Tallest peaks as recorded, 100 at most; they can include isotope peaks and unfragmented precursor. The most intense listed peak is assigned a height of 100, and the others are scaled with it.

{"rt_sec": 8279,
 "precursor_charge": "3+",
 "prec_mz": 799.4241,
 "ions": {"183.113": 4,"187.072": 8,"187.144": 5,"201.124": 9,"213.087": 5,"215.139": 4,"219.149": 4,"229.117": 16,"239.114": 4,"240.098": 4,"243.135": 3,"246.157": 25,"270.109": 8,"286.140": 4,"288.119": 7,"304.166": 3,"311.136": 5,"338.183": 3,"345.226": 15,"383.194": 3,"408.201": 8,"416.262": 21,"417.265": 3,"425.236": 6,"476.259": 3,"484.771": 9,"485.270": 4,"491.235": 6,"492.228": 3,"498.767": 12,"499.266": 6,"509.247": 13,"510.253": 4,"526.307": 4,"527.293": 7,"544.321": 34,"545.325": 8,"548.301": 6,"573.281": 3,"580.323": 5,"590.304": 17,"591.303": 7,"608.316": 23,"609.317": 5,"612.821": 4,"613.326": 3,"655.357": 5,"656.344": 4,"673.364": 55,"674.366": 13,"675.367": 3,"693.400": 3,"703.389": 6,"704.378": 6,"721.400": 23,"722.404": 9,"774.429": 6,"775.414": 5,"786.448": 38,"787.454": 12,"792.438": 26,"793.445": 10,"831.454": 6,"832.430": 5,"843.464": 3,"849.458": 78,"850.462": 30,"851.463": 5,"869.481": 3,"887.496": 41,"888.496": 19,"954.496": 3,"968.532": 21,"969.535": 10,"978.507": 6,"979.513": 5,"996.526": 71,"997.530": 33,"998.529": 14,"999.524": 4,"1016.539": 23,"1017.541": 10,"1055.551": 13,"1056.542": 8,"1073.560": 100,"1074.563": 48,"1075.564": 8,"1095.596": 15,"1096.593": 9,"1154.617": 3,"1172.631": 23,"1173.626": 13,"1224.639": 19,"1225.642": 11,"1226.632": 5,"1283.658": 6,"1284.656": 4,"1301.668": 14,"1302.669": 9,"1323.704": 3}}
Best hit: NGVHTVLAGFVEVGETLEQAVAR (confidence 99%)
Theoretical neutral mass: 2395.2496 Da
Precursor mass error: +0.4 ppm
Matched intensity: 93%
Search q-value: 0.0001
Neutral mass: 2395.250 Da
Annotation:
183.11 int TV-H2O
187.07 int GE
187.14 int TL-CO
201.12 int TV
215.14 int TL
229.12 int VE
239.11 int HT
243.14 int LE
246.16 y2
270.11 int GET-H2O
286.14 int EVG
288.12 int GET
304.17 int GFV
338.18 int VHT
345.23 y3
408.20 b4
416.26 y4
417.27 y4 M+1
425.24 b9++
491.24 b5-H2O
498.77 b10++
499.27 b10++ M+1
509.25 b5
510.25 b5 M+1
527.29 y5-NH3
544.32 y5
545.33 y5 M+1
548.30 b11++
580.32 a6
590.30 b6-H2O
591.30 b6-H2O M+1
608.32 b6
609.32 b6 M+1
612.82 b12++
613.33 b12++ M+1
655.36 y6-H2O
673.36 y6
674.37 y6 M+1
675.37 y6 M+2
703.39 b7-H2O
704.38 b7-NH3
721.40 b7
722.40 b7 M+1
774.43 b8-H2O
775.41 b8-NH3
786.45 y7
787.45 y7 M+1
792.44 b8
793.45 b8 M+1
831.45 b9-H2O
832.43 b9-NH3
849.46 b9
850.46 b9 M+1
851.46 b9 M+2
869.48 y8-H2O
887.50 y8
888.50 y8 M+1
968.53 a10
969.54 a10 M+1
996.53 b10
997.53 b10 M+1
998.53 b10 M+2
999.52 b10 M+3
1016.54 y9
1017.54 y9 M+1
1055.55 y10-H2O
1073.56 y10
1074.56 y10 M+1
1075.56 y10 M+2
1095.60 b11
1096.59 b11 M+1
1154.62 y11-H2O
1172.63 y11
1173.63 y11 M+1
1224.64 b12
1225.64 b12 M+1
1283.66 y12-H2O
1284.66 y12-H2O M+1
1301.67 y12
1302.67 y12 M+1
1323.70 b13

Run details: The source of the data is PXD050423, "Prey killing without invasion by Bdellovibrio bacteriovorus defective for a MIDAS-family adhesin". Sample details: organism: Escherichia coli prey with Bdellovibrio bacteriovorus predator; strain: B. bacteriovorus HD100 Δbd0875 on E. coli S17-1; material: empty bdelloplasts enriched by Percoll gradient; genotype: predator deletion of bd0875 (MIDAS adhesin). The protein sample was treated with trypsin for digestion. The peptide ions were fragmented by HCD; the mass spectrometer was Q Exactive.